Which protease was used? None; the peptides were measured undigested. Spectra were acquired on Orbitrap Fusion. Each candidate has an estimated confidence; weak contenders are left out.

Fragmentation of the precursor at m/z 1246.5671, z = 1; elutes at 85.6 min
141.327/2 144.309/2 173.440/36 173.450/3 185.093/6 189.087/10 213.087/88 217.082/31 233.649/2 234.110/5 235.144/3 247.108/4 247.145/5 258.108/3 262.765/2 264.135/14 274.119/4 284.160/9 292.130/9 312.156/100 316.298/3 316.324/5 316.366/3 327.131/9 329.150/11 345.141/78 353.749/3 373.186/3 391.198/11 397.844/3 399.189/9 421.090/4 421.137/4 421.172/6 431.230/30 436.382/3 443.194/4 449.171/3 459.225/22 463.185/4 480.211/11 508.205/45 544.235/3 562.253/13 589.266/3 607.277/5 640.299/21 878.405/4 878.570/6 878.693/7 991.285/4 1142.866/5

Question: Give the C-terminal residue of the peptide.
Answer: Y, that is, tyrosine.

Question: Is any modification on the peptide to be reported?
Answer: Negative.

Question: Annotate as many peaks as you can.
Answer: 329.150 [y2 +FY] | 640.299 [y5 +PDV] | 217.082 [b2 +SE] | 345.141 [b3 +Q] | 508.205 [b4 +Y] | 607.277 [b5 +V] | 589.266 [b5-H2O] | 189.087 [a2] | 480.211 [a4] | 312.156 [internal VPD] | 391.198 [internal QYV] | 421.172 [internal EQY] | 459.225 [internal PDVF]

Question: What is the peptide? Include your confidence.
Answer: SEQYVPDVFY
Probability correct: 98%

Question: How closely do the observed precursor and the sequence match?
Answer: By calculation the m/z is 1246.5626, which means an error of +3.6 ppm.

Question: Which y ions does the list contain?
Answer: y2 and y5.

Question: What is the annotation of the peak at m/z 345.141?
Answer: Ion: b3. m/z: 345.141. Corresponds to the first 3 residues (SEQ), charge 1+.

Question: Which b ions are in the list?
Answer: b2, b3, b4 and b5.